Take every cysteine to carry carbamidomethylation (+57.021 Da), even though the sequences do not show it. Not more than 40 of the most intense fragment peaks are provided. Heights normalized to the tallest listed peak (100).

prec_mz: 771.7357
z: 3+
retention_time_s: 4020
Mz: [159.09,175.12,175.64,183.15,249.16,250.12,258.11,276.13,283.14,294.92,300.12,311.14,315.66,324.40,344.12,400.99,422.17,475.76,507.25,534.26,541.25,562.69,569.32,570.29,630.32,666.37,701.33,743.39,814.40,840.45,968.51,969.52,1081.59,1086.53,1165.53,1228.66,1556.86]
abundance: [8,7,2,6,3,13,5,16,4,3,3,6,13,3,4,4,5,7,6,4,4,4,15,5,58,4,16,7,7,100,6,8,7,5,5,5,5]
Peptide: GAFYLLGEAYFIQPLPAASER (fairly high)
Calculated mass: 2312.1841 Da
Matched intensity: 64%
Source protein: A disintegrin and metalloproteinase with thrombospondin motifs 1 (ADAMTS1, Q9UHI8)
Position in protein: 147-167
Identified fragments:
y8	840.45
y6	630.32
b3	276.13
y6++	315.66
y7	743.39
y9-H2O++	475.76
y10	1081.59
y1	175.12
y9	968.51
internal FY	311.14
y11	1228.66
internal GEA	258.11
b5-H2O	534.26
internal FY-CO	283.14

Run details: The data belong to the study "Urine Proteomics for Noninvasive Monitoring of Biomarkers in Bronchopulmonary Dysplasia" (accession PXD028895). The sample was taken from Homo sapiens. Sample conditions: material: urine; time: within 72 hours of birth; extract: MStern Blotting tryptic digest. Proteolysis was carried out with trypsin. Mass spectrometer Q Exactive, fragmentation HCD.